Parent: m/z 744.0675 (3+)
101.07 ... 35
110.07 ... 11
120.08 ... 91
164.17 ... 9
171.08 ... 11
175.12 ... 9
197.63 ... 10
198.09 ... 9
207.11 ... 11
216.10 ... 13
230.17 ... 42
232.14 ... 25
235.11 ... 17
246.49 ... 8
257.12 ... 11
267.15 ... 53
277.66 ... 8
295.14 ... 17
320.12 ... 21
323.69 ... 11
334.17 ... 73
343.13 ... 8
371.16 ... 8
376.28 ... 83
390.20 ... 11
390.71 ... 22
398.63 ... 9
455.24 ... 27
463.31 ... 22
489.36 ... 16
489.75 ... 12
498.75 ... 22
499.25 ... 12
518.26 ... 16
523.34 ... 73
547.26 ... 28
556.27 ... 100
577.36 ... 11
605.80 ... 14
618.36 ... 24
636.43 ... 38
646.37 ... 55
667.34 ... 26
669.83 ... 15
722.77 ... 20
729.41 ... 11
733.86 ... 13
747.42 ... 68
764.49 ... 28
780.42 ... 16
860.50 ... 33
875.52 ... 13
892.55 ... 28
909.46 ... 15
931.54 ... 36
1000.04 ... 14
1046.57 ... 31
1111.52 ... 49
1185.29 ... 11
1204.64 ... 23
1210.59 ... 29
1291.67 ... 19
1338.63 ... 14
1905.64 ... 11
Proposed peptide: [TMT6plex]-GQHDLESDVQQQLFK[TMT6plex]
Estimated probability: 0.99
Other candidates: none
Molecular formula: C92[13C]8H158N24[15N]2O31 | Precursor error: +0.5 ppm | Share of listed intensity explained: 56% | Backbone bonds with an ion: 11 of 14 | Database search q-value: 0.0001 | Protein's organism: Felis catus | Observed mass: 2229.181 Da
Fragment annotation:
101.07  imm Q
110.07  imm H
120.08  imm F
230.17  intact tag
257.12  internal QQ
334.17  b4++
376.28  y1+
390.71  b5++
455.24  b6++
489.75  b7-H2O++
498.75  b7++
523.34  y2+
547.26  b8-H2O++
556.27  b8++
605.80  b9++
636.43  y3+
667.34  b4+
669.83  b10++
733.86  b11++
764.49  y4+
780.42  b5+
875.52  y5-NH3+
892.55  y5+
909.46  b6+
1111.52  b8+
1210.59  b9+

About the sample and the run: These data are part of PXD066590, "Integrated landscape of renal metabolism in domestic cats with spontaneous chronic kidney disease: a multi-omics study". The biological material was derived from Felis catus. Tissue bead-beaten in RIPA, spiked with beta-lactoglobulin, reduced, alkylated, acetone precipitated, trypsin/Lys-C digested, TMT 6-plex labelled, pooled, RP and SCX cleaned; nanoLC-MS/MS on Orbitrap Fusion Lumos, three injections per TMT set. Experimental condition: material: kidney medulla. Digestion of the proteins employed trypsin. Measured on Orbitrap Fusion Lumos.